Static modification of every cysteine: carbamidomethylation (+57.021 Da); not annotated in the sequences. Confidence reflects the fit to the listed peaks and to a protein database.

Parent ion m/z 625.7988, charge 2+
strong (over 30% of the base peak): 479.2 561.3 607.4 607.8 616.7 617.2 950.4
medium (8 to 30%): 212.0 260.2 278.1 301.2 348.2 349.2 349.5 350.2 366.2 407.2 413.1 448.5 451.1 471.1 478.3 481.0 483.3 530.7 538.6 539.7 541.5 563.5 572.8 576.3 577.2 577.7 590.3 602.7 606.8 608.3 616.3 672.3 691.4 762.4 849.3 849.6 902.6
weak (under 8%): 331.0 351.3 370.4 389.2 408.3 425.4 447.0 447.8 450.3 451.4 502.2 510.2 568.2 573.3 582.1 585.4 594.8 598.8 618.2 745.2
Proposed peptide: ATGATSANEVSSR - 0.99
Elemental formula: C48H83N17O22; Monoisotopic mass: 1249.5899 Da; Bonds covered: 7 of 12; Protein's organism: Prymnesium parvum; Order taken from the database: T2-A4, N8-E9, S11-R13
What each peak is: y(3) +SSR (349.2), y(4) +V (448.5), y(6) +NE (691.4), y(7) +A (762.4), y(8) +S (849.3), y(8)²⁺ (425.4), y(9) +T (950.4), y(12)²⁺ +TGA (590.3), b(4) (301.2), b(10) (902.6), b(6)-H2O (471.1), precursor-H2O²⁺ (617.2)

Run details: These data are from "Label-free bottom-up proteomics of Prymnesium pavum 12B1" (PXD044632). The biological material was derived from Prymnesium parvum. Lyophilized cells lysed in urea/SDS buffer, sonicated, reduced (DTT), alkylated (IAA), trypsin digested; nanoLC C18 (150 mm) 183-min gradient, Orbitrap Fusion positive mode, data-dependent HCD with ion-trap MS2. Sample details: strain: 12B1; material: lyophilized cell pellet; extract: tryptic peptides (urea/SDS lysate). The proteins were cleaved with trypsin. The measurements used Orbitrap Fusion as the mass spectrometer and CID for fragmentation. The fragment scans are low resolution (about ±0.5 m/z).